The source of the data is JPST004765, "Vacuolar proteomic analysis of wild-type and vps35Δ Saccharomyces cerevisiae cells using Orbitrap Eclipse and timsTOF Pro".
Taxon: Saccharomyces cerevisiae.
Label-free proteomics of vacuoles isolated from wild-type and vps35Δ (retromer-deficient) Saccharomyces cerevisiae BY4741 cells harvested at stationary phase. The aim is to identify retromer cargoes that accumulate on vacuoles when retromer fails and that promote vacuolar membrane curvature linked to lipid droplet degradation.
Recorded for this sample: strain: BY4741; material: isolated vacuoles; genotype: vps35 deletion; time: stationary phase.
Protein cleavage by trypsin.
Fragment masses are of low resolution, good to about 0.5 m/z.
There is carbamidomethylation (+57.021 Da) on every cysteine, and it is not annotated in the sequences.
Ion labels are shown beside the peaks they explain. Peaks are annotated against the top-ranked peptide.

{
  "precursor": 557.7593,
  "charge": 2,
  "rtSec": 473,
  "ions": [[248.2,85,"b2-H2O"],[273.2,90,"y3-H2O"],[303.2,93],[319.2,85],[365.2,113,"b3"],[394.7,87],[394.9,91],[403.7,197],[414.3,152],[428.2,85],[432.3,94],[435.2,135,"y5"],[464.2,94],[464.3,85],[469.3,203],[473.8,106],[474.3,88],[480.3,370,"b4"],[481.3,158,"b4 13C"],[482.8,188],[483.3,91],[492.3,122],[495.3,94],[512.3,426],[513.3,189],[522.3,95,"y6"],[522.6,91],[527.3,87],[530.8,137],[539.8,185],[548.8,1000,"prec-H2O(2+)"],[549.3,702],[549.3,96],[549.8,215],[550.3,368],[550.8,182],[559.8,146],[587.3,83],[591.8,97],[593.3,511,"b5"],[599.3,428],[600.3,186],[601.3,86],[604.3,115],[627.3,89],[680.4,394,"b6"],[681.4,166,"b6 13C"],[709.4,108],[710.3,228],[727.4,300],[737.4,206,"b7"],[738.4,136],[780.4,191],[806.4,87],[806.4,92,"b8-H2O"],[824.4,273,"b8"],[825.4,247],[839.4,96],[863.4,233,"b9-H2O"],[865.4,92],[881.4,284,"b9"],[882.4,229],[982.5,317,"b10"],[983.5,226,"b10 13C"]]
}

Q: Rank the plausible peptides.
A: HQVDLSGSGTN, confident

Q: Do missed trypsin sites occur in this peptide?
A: No missed sites.